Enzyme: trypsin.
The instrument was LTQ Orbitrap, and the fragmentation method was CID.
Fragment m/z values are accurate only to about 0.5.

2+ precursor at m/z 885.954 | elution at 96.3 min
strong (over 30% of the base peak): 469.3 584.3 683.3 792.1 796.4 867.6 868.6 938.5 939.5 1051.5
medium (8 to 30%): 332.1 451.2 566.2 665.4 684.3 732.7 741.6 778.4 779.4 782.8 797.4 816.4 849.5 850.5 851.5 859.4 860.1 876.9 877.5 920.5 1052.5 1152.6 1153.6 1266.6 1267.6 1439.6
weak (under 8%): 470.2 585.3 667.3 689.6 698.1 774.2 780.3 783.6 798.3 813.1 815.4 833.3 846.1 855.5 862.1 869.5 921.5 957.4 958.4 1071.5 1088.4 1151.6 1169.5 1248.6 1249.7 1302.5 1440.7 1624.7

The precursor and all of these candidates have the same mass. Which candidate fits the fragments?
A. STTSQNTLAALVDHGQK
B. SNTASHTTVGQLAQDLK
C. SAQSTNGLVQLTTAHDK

A, namely STTSQNTLAALVDHGQK. Matches (b and y ions) = 19 for A, 3 for B and 3 for C.

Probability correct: 99%
Peak annotations:
- y3, 332.1
- y4-H2O, 451.2
- y4, 469.3
- y4 iso1, 470.2
- y5-H2O, 566.2
- y5, 584.3
- y5 iso1, 585.3
- y6-H2O, 665.4
- y6, 683.3
- y6 iso1, 684.3
- y14²⁺, 741.6
- y7-H2O, 778.4
- y7-NH3, 779.4
- y15-H2O²⁺, 782.8
- y15²⁺, 792.1
- y7, 796.4
- y7 iso1, 797.4
- b8-H2O, 815.4
- b8-NH3, 816.4
- b8, 833.3
- y8-H2O, 849.5
- y8, 867.6
- y8 iso1, 868.6
- p-H2O²⁺, 876.9
- y9-H2O, 920.5
- y9, 938.5
- y9 iso1, 939.5
- b10-H2O, 957.4
- b10-NH3, 958.4
- y10, 1051.5
- y10 iso1, 1052.5
- b11-NH3, 1071.5
- b11, 1088.4
- y11, 1152.6
- y11 iso1, 1153.6
- b12-H2O, 1169.5
- y12-H2O, 1248.6
- y12-NH3, 1249.7
- y12, 1266.6
- y12 iso1, 1267.6
- b13, 1302.5
- b14, 1439.6
- b14 iso1, 1440.7
- b16, 1624.7